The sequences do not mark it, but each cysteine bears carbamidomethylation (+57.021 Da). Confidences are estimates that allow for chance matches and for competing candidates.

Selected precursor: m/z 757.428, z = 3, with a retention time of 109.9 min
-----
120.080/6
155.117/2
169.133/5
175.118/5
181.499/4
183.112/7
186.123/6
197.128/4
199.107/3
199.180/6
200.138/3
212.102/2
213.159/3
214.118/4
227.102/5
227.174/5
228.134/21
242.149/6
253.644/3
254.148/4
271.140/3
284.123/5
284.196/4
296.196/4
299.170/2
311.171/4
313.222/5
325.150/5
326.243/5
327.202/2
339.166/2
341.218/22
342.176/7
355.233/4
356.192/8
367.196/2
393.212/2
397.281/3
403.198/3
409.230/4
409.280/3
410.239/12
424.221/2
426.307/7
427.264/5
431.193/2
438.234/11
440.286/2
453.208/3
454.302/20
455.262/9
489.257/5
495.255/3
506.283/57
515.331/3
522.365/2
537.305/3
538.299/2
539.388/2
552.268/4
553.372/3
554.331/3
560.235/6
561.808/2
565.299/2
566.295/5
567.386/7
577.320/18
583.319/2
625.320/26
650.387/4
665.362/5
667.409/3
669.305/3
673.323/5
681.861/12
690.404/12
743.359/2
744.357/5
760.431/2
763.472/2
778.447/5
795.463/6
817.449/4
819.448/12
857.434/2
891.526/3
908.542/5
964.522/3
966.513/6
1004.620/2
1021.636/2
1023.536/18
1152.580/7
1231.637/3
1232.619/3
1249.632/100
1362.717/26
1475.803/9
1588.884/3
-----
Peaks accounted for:
175.118: y1
409.230: y3
506.283: y4
253.644: y4^2
577.320: y5
690.404: y6
819.448: y7
966.513: y8
1023.536: y9
1152.580: y10
1249.632: y11
625.320: y11^2
1362.717: y12
681.861: y12^2
1475.803: y13
1588.884: y14
242.149: b3
356.192: b4
455.262: b5
583.319: b7
1021.636: b11
489.257: y4-17
339.166: b4-17
438.234: b5-17
495.255: b6-17
566.295: b7-17
665.362: b8-17
778.447: b9-17
891.526: b10-17
1004.620: b11-17
427.264: a5
186.123: int. NV-28
199.107: int. PE-28
199.180: int. LI-28
200.138: int. LN-28
213.159: int. VL
214.118: int. NV
227.102: int. PE
227.174: int. LI
228.134: int. LN
271.140: int. NVG
284.123: int. PEG
284.196: int. AVL
299.170: int. ALN
326.243: int. VLI
327.202: int. LNV
341.218: int. GAVL
342.176: int. NVGA
397.281: int. AVLI
431.193: int. PEGF
560.235: int. PEGFE
673.323: int. PEGFEL
120.080: imm(F)
Putative peptide: GALNVGAVLILPEGFELAPPHR
Match confidence: 0.99
Other candidates: none
Calculated monoisotopic mass: 2269.2583 Da; Explained intensity: 74%; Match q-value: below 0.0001; From protein: Cytochrome f (petA, P00155); Location: 102-123; Taxon: Pisum sativum; Order not shown by the fragments: G1-L3, G6-A7, P20-H21

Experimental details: The sample originates from Lathyrus oleraceus. Experimental condition: material: chloroplast membrane fraction; extract: sucrose gradient membrane fraction, in-gel tryptic digest. Protein cleavage by trypsin. Mass spectrometer used: Orbitrap Eclipse.